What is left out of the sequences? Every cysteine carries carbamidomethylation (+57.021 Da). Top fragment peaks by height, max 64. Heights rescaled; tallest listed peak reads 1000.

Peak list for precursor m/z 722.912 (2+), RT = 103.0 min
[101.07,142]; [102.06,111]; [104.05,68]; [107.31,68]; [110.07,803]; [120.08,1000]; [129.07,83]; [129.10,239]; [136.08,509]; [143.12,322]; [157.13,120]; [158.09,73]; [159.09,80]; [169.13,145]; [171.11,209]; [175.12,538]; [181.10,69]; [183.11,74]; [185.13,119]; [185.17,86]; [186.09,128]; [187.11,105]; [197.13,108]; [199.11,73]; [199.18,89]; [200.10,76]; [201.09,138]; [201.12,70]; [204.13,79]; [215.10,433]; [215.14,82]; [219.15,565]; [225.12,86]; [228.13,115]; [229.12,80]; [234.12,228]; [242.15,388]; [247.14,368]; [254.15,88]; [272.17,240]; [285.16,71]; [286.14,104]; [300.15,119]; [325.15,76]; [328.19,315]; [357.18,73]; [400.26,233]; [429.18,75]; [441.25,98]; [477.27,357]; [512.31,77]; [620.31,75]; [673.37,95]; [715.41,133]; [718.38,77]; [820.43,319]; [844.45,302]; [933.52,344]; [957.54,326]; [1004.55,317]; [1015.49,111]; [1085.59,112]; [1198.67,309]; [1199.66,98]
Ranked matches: {"DVLLAISINPYAR": "95%"}
Mods: none
Molecular formula: C66H109N17O19
Theoretical neutral mass: 1443.8086 Da
Cleavages seen: 8 of 12
Annotated peaks: [(175.12, "y1"), (136.08, "immonium Y"), (215.10, "b2"), (933.52, "y8"), (820.43, "y7"), (1004.55, "y9"), (328.19, "b3"), (187.11, "a2"), (1199.66, "b11"), (512.31, "b5"), (620.31, "y5"), (158.09, "y1-NH3")]

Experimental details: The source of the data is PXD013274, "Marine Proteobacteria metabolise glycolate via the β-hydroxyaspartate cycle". Derived from Paracoccus denitrificans PD1222. Conditions of this sample: strain: PD1222; material: cells; time: mid-exponential phase; extract: SDS lysate, tryptic peptides (SP3). The digest was prepared with trypsin. The spectra were recorded on Q Exactive.